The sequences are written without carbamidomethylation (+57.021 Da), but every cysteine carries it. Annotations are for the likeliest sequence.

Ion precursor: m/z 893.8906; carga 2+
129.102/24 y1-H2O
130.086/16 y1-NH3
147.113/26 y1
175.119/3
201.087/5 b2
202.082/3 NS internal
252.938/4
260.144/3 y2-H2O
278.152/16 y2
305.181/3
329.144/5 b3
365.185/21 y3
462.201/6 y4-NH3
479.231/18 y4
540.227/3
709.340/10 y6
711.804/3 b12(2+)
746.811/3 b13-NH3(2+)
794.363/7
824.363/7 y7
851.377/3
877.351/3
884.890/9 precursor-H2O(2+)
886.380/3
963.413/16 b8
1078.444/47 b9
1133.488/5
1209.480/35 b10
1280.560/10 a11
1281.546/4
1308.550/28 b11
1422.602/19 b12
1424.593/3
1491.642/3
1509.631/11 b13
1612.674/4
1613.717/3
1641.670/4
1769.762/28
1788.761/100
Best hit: AEQAERYDDMVNSMK
ID confidence: 99%
Modified residues: none
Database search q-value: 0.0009
Protein: 14-3-3 domain-containing protein (NEMVEDRAFT_v1g104509, A7S4S2)
Location: 14-28
Neutral mass: 1785.767 Da
Order taken from the database: A1-E2, A4-D8

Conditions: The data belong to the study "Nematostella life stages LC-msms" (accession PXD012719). Taxonomy: Nematostella vectensis. The enzyme used for digestion was trypsin. Instrument used: Q Exactive. Fragment m/z values are singly charged equivalents where a charge could be assigned, and as recorded otherwise.